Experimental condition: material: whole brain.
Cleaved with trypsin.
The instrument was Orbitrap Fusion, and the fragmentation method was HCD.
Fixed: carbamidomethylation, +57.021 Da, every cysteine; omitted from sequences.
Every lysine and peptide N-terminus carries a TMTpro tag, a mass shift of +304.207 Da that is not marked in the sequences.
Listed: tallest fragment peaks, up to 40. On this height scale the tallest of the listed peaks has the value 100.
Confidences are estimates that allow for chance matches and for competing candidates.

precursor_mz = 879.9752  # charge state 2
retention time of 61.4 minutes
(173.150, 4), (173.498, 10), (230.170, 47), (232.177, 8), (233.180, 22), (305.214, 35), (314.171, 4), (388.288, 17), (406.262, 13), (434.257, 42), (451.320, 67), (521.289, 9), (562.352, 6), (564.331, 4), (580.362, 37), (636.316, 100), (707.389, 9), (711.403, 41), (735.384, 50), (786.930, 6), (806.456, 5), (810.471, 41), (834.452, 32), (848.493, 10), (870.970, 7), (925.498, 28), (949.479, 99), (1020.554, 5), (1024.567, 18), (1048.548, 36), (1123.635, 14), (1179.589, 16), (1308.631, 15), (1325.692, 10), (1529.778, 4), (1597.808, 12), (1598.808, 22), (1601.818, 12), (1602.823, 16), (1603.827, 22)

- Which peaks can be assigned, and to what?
  305.214 (tag ion) | 314.171 (int(DVV)) | 406.262 (a1) | 434.257 (b1) | 451.320 (y1) | 521.289 (b2) | 562.352 (y2-H2O) | 580.362 (y2) | 636.316 (b3) | 707.389 (a4) | 711.403 (y3) | 735.384 (b4) | 806.456 (a5) | 810.471 (y4) | 834.452 (b5) | 870.970 (precursor-H2O^2) | 925.498 (y5) | 949.479 (b6) | 1020.554 (a7) | 1024.567 (y6) | 1048.548 (b7) | 1123.635 (y7) | 1179.589 (b8) | 1308.631 (b9) | 1325.692 (y9)

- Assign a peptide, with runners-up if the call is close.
  1. ESDVVDVMEK (near certain)